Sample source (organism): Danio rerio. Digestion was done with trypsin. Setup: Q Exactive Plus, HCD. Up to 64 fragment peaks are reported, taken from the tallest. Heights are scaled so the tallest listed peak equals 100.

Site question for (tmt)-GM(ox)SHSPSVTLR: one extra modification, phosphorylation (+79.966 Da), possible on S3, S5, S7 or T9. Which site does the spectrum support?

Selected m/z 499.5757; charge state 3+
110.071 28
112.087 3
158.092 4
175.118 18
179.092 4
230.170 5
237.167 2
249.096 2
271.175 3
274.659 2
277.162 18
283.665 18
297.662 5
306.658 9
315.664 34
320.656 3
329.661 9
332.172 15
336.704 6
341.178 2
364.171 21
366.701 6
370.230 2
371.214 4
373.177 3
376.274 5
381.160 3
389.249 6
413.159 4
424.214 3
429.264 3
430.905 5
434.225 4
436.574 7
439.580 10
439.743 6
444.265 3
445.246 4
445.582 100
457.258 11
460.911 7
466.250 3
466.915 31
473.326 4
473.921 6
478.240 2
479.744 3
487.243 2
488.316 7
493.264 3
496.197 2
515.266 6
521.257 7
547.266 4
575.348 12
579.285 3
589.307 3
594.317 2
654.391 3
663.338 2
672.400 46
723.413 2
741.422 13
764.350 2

(tmt)-GM(ox)SHS(ph)PSVTLR, with S5 as the site. Judged by b4^2+ at 329.661 and b3 at 521.257, the fit is to S5 and not to S3. On the basis of y6^2+ at 336.704, y5 at 575.348 and y6 at 672.400, the site that fits is S5, not S7. The ions y4 at 488.316, y5 at 575.348 and y6 at 672.400 fit S5 and not T9.

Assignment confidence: 99%
Peak assignments:
110.071,imm H
112.087,imm R-NH3
158.092,y1-NH3
175.118,y1
230.170,intact tag
271.175,y2-NH3
320.656,b4-H2O^2+
329.661,b4^2+
336.704,y6^2+
364.171,b5-H3PO4^2+
371.214,y7-H3PO4^2+
389.249,y3
413.159,b5^2+
434.225,b2
439.743,y8-H3PO4^2+
457.258,b3-CH4SO
466.915,p-H3PO4^3+
478.240,p-CH4SO^3+
488.316,y4
493.264,a3
496.197,b7-H2O^2+
521.257,b3
575.348,y5
594.317,b4-CH4SO
654.391,y6-H2O
672.400,y6
741.422,y7-H3PO4